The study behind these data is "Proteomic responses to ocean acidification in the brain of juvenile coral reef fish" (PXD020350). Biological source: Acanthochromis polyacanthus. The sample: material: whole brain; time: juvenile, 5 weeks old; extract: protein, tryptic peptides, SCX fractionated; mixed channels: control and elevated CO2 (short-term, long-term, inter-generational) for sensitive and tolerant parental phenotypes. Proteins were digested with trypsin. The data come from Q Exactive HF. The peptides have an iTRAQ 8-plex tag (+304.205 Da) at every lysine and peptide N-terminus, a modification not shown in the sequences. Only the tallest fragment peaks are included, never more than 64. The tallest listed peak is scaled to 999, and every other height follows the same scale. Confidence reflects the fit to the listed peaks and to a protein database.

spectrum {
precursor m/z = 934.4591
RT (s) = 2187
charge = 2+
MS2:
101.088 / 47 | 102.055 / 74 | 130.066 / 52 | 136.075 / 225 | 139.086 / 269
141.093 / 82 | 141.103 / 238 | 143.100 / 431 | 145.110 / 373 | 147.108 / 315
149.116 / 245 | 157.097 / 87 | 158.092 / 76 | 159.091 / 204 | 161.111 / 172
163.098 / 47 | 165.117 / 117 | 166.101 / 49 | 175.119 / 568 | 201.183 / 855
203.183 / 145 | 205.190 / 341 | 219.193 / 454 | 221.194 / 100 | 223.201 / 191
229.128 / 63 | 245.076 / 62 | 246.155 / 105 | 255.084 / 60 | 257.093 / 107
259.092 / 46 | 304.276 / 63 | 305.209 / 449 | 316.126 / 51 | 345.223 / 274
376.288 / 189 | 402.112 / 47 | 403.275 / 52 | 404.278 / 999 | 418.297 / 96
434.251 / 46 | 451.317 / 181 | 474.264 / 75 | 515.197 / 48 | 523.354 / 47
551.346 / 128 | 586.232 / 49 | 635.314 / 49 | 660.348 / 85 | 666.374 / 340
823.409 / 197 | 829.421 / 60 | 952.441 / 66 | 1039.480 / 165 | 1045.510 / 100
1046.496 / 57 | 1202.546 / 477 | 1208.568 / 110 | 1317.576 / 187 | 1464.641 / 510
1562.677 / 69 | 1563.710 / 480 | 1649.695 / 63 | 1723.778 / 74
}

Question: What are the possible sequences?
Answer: {"VFDYSEYWEVAR": 0.99}

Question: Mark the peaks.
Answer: 404.278: b1, 175.119: y1, 1464.641: y11, 1202.546: y9, 305.209: whole tag, 666.374: b3, 345.223: y3, 136.075: Y immonium, 159.091: W immonium, 823.409: y6, 376.288: a1, 1317.576: y10, 1039.480: y8, 551.346: b2, 1208.568: b7, 246.155: y2, 1045.510: b6, 660.348: y5, 158.092: y1-NH3, 474.264: y4, 102.055: E immonium, 952.441: y7, 229.128: y2-NH3, 316.126: internal WE, 523.354: a2

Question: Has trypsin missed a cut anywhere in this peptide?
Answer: No site was missed.

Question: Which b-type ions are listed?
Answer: b1, b2, b3, b6 and b7.

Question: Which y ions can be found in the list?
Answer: y1, y2, y3, y4, y5, y6, y7, y8, y9, y10 and y11.